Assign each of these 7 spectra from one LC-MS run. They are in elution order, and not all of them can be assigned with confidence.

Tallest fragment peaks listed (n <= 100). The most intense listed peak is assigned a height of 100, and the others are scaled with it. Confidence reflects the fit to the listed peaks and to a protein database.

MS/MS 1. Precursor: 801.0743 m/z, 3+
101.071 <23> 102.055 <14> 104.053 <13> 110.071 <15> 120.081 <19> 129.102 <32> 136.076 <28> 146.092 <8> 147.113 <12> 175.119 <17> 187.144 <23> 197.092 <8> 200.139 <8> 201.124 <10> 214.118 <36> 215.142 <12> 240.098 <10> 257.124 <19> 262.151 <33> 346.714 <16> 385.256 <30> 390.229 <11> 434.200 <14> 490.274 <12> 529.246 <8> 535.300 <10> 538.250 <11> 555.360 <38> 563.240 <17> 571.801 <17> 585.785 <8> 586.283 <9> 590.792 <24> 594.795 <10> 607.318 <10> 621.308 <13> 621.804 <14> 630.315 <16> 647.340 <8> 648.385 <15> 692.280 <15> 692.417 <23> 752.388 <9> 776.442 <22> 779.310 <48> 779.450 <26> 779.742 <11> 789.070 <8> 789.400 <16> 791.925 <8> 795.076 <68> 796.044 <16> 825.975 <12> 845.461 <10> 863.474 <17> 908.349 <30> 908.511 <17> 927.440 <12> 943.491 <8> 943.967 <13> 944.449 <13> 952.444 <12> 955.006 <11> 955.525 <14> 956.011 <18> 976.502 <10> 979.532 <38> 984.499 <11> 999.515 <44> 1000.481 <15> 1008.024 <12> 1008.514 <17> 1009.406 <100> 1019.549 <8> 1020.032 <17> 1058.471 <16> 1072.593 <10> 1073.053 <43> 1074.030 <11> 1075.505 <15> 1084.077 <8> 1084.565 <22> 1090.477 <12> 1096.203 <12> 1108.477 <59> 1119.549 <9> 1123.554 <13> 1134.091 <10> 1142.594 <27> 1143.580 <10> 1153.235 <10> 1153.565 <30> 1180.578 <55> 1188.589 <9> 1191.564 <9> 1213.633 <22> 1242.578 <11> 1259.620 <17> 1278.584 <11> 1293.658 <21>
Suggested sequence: QQFPGRTEMIAYAESHGIPIR
Certainty: 0.99
Fragment assignments: y1+ 175.119, y3+ 385.256, y5+ 555.360, y6+ 692.417, y6++ 346.714, y7+ 779.450, y7++ 390.229, y9+ 979.532, y9++ 490.274, y10+ 1142.594, y10++ 571.801, y11+ 1213.633, y11++ 607.318, y18++ 999.515, y19++ 1073.053, b2+ 257.124, b8+ 944.449, b9+ 1075.505, b9++ 538.250, b10+ 1188.589, b10++ 594.795, b11+ 1259.620, b11++ 630.315, b17++ 952.444, b2-NH3+ 240.098, b8-NH3+ 927.440, b9-NH3+ 1058.471, b9-H2O++ 529.246, b10-H2O++ 585.785, b10-NH3++ 586.283, b11-H2O++ 621.308, b11-NH3++ 621.804, b18-NH3++ 1000.481, a1+ 101.071, precursor-H2O+++ 795.076, imm(E) 102.055, imm(M) 104.053, imm(H) 110.071, imm(F) 120.081, imm(Y) 136.076
Likely also present: LVHNALQSMEGIVTESEEGDSR (3+), giving y2+ 262.151, y4+ 434.200, b5+ 535.300, y5+ 563.240, b6+ 648.385, y6+ 692.280, b7+ 776.442, b8+ 863.474, y9+ 1009.406, y10+ 1108.477, b10+ 1123.554, b11+ 1180.578, y12+ 1278.584, b12+ 1293.658

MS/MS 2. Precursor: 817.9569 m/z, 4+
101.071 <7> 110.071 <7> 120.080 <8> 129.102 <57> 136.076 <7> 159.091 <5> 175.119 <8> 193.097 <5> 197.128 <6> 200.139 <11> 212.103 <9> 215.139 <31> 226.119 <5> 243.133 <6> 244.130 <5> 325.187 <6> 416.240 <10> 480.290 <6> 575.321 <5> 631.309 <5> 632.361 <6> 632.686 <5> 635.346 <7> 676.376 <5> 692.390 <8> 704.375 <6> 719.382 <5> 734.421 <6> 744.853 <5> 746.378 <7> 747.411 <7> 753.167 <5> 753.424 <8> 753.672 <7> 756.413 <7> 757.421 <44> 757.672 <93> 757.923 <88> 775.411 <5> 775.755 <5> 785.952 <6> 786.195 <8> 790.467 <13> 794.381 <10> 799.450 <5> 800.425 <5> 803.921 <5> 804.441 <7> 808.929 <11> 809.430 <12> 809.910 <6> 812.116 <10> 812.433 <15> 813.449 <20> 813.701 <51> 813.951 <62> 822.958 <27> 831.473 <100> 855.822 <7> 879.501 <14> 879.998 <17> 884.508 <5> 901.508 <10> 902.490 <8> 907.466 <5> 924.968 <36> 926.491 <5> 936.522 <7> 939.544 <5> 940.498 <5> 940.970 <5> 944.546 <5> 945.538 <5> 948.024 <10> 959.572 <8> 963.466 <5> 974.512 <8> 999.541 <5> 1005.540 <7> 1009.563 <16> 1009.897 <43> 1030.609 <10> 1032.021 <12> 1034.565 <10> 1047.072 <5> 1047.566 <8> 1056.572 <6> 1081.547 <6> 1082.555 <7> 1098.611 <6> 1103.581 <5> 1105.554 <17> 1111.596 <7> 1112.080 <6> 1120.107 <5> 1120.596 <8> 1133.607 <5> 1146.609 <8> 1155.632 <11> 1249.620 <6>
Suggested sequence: ELPNLHLKGLQMHIGSQLTQAKPFLEAVR
Certainty: 0.90
Fragment assignments: y1+ 175.119, y6+ 734.421, y7+ 831.473, y7++ 416.240, y8+ 959.572, y8++ 480.290, y9+ 1030.609, y15++ 822.958, y16++ 879.501, y17++ 948.024, y17+++ 632.361, y21+++ 775.411, y23+++ 855.822, y24+++ 901.508, y27+++ 1009.563, y27++++ 757.421, b2+ 243.133, b6+ 704.375, b8+ 945.538, b13++ 756.413, b18++ 1005.540, b20++ 1120.107, b21++ 1155.632, b22+++ 813.449, y15-H2O++ 813.951, b7-H2O+ 799.450, b7-NH3+ 800.425, b13-H2O++ 747.411, b14-NH3++ 804.441, b17-NH3++ 940.498, b19-H2O++ 1047.072, b19-NH3++ 1047.566, b20-NH3++ 1111.596, b21-H2O++ 1146.609, a2+ 215.139, a6+ 676.376, precursor-NH3++++ 813.701, int. AK 200.139, int. PN 212.103, int. LPN 325.187, imm(Q) 101.071, imm(H) 110.071, imm(F) 120.080, y27++++ iso1 757.672, y27++++ iso2 757.923, y16++ iso1 879.998, y27+++ iso1 1009.897

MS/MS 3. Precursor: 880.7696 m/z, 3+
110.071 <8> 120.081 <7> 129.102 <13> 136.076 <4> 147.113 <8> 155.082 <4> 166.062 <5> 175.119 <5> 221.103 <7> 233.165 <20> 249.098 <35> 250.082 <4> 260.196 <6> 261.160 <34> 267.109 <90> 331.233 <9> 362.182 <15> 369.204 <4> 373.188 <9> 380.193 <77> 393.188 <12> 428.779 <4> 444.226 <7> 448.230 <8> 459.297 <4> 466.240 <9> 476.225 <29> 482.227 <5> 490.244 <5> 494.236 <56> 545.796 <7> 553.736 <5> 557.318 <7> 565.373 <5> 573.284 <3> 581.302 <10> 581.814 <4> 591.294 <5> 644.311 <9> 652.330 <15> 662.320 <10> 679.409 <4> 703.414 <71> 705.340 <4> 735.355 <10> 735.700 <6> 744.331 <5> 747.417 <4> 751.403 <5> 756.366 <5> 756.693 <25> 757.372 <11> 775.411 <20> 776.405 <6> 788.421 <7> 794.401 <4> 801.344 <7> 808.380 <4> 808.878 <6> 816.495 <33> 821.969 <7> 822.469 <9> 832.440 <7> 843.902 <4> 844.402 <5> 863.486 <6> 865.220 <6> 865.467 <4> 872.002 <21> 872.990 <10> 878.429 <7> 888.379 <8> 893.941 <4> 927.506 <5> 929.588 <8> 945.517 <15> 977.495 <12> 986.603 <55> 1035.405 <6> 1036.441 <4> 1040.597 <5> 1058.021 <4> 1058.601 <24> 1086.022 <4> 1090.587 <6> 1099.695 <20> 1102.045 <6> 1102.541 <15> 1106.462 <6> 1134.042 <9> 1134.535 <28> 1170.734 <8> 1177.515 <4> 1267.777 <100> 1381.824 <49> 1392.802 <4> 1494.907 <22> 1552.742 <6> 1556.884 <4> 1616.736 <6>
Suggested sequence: LFIPGPTEVAPEVLAAM[Oxidation]SGPMM[Oxidation]GHR
Certainty: 0.50
Alternative assignments: LFIPGPTEVAPEVLAAM[Oxidation]SGPM[Oxidation]MGHR, probability 0.40
Localization is not certain.
Fragment assignments (first sequence): y1+ 175.119, y3+ 369.204, y6+ 744.331, y7+ 801.344, y8+ 888.379, y9+ 1035.405, y10+ 1106.462, y10++ 553.736, y11+ 1177.515, y15++ 808.380, y16++ 843.902, y22++ 1134.042, y22+++ 756.366, b2+ 261.160, y22-CH4SO++ 1102.045, a2+ 233.165, imm(H) 110.071, imm(F) 120.081, y15++ iso1 808.878, y16++ iso1 844.402, y22-CH4SO++ iso1 1102.541

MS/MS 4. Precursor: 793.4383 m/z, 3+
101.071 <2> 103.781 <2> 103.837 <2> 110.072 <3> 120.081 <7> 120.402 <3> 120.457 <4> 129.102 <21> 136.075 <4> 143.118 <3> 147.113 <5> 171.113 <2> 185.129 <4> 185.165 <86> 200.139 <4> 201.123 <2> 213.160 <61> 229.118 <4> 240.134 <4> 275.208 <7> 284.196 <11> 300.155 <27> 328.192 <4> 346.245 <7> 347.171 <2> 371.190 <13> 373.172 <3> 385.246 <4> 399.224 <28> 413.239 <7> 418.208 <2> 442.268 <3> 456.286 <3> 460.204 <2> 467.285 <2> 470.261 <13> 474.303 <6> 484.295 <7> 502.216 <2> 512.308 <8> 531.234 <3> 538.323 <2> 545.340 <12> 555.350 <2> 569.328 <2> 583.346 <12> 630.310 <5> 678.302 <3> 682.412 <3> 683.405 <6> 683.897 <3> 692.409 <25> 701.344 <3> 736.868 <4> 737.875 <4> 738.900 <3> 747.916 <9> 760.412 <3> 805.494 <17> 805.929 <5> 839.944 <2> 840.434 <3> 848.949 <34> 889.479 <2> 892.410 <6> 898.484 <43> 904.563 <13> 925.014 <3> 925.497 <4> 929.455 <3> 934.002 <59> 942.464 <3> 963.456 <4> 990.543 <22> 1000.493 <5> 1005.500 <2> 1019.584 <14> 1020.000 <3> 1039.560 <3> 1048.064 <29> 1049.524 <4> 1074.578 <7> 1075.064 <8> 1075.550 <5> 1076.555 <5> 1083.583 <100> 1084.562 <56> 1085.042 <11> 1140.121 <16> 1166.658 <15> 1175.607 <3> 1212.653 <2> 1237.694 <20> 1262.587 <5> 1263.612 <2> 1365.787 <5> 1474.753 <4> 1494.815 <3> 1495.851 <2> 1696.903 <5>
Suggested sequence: VLADLAVSDEKAFDVIFAQAKK
Certainty: 0.99
Fragment assignments: y1+ 147.113, y2+ 275.208, y3+ 346.245, y4+ 474.303, y5+ 545.340, y6+ 692.409, y7+ 805.494, y8+ 904.563, y9+ 1019.584, y10+ 1166.658, y11+ 1237.694, y12+ 1365.787, y12++ 683.405, y13++ 747.916, y15+ 1696.903, y15++ 848.949, y16++ 898.484, y17++ 934.002, y18++ 990.543, y19++ 1048.064, y20++ 1083.583, y21++ 1140.121, y21+++ 760.412, b2+ 213.160, b3+ 284.196, b4+ 399.224, b5+ 512.308, b6+ 583.346, b7+ 682.412, b12+ 1212.653, b14+ 1474.753, b14++ 737.875, y1-H2O+ 129.102, y15-H2O++ 839.944, y15-NH3++ 840.434, y16-H2O++ 889.479, y17-NH3++ 925.497, y20-H2O++ 1074.578, y20-NH3++ 1075.064, a2+ 185.165, a6+ 555.350, int. AV-CO 143.118, int. AV 171.113, int. LA 185.129, int. KA 200.139, int. DL-CO 201.123, int. DL 229.118, int. LAD 300.155, int. FAQ 347.171, int. ADLA 371.190, int. DEK 373.172, int. LADL 413.239, int. FAQA 418.208, int. SDEK 460.204, imm(Q) 101.071, imm(F) 120.081

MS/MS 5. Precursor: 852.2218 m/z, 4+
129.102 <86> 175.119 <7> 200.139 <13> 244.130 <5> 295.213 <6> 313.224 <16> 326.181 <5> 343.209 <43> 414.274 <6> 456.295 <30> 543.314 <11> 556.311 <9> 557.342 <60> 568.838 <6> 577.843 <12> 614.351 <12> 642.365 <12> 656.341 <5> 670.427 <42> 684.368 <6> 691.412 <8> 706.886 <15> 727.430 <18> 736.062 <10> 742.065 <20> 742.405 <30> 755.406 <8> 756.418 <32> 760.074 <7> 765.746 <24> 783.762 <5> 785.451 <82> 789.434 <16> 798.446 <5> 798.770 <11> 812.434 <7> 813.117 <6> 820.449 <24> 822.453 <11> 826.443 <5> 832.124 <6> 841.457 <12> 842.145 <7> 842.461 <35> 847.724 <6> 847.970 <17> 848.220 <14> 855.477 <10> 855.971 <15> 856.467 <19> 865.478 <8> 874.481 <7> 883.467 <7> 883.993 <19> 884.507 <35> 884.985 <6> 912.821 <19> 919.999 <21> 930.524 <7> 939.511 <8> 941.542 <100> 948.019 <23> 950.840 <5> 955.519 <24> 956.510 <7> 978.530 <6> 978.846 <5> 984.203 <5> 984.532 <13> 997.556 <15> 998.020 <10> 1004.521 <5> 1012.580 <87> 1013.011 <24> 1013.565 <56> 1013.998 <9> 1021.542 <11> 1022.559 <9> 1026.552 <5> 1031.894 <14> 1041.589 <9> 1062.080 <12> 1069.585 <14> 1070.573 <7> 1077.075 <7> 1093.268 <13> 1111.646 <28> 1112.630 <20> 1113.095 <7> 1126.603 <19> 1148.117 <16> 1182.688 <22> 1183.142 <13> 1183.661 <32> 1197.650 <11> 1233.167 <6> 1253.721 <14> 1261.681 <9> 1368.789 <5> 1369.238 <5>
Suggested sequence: KAITEALDAKLEEVQAQADKAAVAGVDLTLPAR
Certainty: 0.99
Fragment assignments: y1+ 175.119, y3+ 343.209, y4+ 456.295, y5+ 557.342, y6+ 670.427, y7+ 785.451, y9+ 941.542, y10+ 1012.580, y11+ 1111.646, y12+ 1182.688, y13+ 1253.721, y14++ 691.412, y18++ 883.993, y19++ 948.019, y20++ 997.556, y21++ 1062.080, y22++ 1126.603, y23++ 1183.142, y25+++ 855.477, y30+++ 1031.894, y31+++ 1069.585, y32+++ 1093.268, b2+ 200.139, b3+ 313.224, b4+ 414.274, b5+ 543.314, b6+ 614.351, b7+ 727.430, b8+ 842.461, b10+ 1041.589, b11++ 577.843, b12++ 642.365, b13++ 706.886, b14++ 756.418, b15++ 820.449, b16++ 855.971, b17++ 919.999, b18++ 955.519, b20++ 1077.075, b21+++ 742.065, b22++ 1148.117, b22+++ 765.746, b23++ 1197.650, b23+++ 798.770, b24++ 1233.167, b24+++ 822.453, b25++ 1261.681, b25+++ 841.457, b26+++ 874.481, b27+++ 912.821, b29+++ 984.203, y3-NH3+ 326.181, y19-NH3++ 939.511, b3-H2O+ 295.213, b11-H2O++ 568.838, b19-NH3++ 1004.521, precursor-H2O++++ 847.724, precursor-NH3++++ 847.970, int. DK 244.130, b21+++ iso1 742.405, precursor-NH3++++ iso1 848.220, b16++ iso1 856.467, b29+++ iso1 984.532

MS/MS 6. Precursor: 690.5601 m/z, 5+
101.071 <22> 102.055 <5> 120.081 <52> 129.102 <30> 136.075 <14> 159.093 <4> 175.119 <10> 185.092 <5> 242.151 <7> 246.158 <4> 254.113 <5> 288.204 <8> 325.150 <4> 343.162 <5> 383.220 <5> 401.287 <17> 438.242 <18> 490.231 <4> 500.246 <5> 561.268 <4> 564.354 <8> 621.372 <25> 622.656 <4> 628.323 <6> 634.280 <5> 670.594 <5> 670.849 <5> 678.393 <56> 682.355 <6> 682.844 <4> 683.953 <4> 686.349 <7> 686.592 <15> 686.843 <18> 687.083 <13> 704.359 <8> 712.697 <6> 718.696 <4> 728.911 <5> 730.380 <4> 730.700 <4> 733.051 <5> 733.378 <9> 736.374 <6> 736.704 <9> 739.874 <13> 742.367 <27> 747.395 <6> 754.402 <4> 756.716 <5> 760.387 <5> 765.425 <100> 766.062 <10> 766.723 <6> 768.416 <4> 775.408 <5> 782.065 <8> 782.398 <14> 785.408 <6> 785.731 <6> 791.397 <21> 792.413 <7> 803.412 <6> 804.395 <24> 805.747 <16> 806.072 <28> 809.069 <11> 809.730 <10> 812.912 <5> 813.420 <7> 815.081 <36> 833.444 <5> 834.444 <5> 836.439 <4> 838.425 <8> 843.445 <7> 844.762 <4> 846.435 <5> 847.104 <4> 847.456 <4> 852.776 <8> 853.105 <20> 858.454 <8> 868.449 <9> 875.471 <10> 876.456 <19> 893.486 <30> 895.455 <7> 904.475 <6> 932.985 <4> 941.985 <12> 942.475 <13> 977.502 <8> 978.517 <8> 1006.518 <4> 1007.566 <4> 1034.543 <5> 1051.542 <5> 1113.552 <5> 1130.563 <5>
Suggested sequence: KDNAAAGAFYRELAEKFPSSAFALQSGGYLLR
Certainty: 0.99
Fragment assignments: y1+ 175.119, y2+ 288.204, y3+ 401.287, y4+ 564.354, y5+ 621.372, y6+ 678.393, y7+ 765.425, y7++ 383.220, y8+ 893.486, b5+ 500.246, b13++ 704.359, b14++ 739.874, b15++ 804.395, b16++ 868.449, b17++ 941.985, b17+++ 628.323, b20+++ 718.696, b21+++ 742.367, b22+++ 791.397, b23+++ 815.081, b24+++ 852.776, b25+++ 895.455, y8-H2O+ 875.471, y8-NH3+ 876.456, y8-H2O++ 438.242, y15-NH3++ 775.408, y18-NH3++ 977.502, b17-H2O++ 932.985, int. PS 185.092, int. LQ 242.151, int. PSSA 343.162, int. PSSAF 490.231, int. PSSAFA 561.268, imm(Q) 101.071, imm(E) 102.055, imm(F) 120.081, imm(Y) 136.075, b24+++ iso1 853.105

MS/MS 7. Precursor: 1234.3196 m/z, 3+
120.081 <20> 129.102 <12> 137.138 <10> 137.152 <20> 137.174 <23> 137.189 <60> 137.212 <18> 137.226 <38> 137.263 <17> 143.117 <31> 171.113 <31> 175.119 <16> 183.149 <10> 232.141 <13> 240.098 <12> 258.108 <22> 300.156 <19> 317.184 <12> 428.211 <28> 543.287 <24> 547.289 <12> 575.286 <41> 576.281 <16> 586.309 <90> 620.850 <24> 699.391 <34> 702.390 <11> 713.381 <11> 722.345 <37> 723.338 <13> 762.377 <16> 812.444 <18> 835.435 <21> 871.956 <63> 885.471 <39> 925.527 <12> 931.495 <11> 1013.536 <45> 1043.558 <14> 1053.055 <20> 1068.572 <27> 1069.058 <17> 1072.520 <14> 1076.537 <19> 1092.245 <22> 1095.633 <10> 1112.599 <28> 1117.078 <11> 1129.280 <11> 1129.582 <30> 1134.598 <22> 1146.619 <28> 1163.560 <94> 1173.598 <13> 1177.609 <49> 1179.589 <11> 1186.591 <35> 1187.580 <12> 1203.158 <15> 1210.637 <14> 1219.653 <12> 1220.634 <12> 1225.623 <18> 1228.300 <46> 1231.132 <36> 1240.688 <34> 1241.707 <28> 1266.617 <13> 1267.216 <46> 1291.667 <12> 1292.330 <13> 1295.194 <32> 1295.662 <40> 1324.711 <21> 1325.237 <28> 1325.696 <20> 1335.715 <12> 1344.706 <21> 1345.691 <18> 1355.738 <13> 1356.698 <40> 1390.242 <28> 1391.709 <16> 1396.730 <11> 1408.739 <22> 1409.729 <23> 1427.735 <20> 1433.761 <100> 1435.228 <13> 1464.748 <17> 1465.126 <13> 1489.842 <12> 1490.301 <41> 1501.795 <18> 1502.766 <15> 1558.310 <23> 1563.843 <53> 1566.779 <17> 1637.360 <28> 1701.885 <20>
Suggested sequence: AVEQFFISMDKLRPQALEEIDKVQWLPAWGR
Certainty: 0.99
Fragment assignments: y1+ 175.119, y2+ 232.141, y5+ 586.309, y6+ 699.391, y7+ 885.471, y8+ 1013.536, y9+ 1112.599, y10+ 1240.688, y10++ 620.850, y11+ 1355.738, y18++ 1068.572, y19++ 1146.619, y20++ 1203.158, y21++ 1267.216, y22++ 1324.711, y23++ 1390.242, y24++ 1433.761, y25++ 1490.301, y26++ 1563.843, y27++ 1637.360, y28+++ 1134.598, y29+++ 1177.609, y30+++ 1210.637, b2+ 171.113, b3+ 300.156, b4+ 428.211, b5+ 575.286, b6+ 722.345, b7+ 835.435, b12+ 1409.729, b16++ 931.495, b19++ 1117.078, b20++ 1173.598, b21++ 1231.132, b22++ 1295.194, b23++ 1344.706, b24++ 1408.739, b25++ 1501.795, b26++ 1558.310, b12-H2O+ 1391.709, b18-H2O++ 1043.558, b23-H2O++ 1335.715, a2+ 143.117, a5+ 547.289, precursor-H2O+++ 1228.300, int. EQ-H2O 240.098, int. EQ 258.108, imm(F) 120.081

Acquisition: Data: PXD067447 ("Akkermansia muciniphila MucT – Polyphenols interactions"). organism=Akkermansia muciniphila ATCC BAA-835. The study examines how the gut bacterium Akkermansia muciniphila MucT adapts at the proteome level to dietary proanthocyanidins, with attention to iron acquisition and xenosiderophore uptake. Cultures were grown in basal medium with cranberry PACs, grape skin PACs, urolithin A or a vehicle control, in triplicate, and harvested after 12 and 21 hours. Experimental condition: strain: MucT (ATCC BAA-835); material: cells; medium: basal medium; treatment: vehicle control; time: 21 h. Digestion enzyme: trypsin. Fragmentation was carried out by HCD, with Orbitrap Exploris 480 as the instrument.